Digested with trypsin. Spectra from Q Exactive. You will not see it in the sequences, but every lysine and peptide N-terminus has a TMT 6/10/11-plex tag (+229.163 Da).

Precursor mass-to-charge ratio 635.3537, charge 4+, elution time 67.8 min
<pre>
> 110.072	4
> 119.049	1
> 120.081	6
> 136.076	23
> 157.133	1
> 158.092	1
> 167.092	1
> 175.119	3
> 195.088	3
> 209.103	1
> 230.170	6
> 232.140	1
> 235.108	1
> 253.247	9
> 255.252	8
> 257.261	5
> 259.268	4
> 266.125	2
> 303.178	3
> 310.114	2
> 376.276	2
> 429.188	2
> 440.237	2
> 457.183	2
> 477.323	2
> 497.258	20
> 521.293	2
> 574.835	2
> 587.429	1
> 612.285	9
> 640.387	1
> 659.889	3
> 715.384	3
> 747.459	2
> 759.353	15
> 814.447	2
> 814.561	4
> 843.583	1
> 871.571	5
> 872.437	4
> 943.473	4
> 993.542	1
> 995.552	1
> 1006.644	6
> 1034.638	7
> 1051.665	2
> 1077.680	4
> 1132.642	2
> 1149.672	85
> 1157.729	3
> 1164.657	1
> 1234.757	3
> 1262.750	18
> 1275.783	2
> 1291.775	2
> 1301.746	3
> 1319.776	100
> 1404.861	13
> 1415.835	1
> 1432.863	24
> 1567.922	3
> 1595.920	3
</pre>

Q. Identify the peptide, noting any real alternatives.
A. {"KLNGYDLGLYAIFDGHAGR": "very high, 99%"}

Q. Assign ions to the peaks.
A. Imm-H = 110.072, Imm-F = 120.081, Imm-Y = 136.076, y1-NH3 = 158.092, internal GH-CO = 167.092, y1 = 175.119, internal GH = 195.088, internal HA = 209.103, whole tag = 230.170, y2 = 232.140, internal YA = 235.108, internal GHA = 266.125, y3 = 303.178, internal DGH = 310.114, y4 = 440.237, internal FDGH = 457.183, y5 = 497.258, b1 = 587.429, y6 = 612.285, y7 = 759.353, b3 = 814.561, a4 = 843.583, b4 = 871.571, y8 = 872.437, y9 = 943.473, a5 = 1006.644, b5 = 1034.638, b6-NH3 = 1132.642, b6 = 1149.672, a7 = 1234.757, b7 = 1262.750, a8 = 1291.775, b8 = 1319.776, a9 = 1404.861, b9-NH3 = 1415.835, b9 = 1432.863, a10 = 1567.922, b10 = 1595.920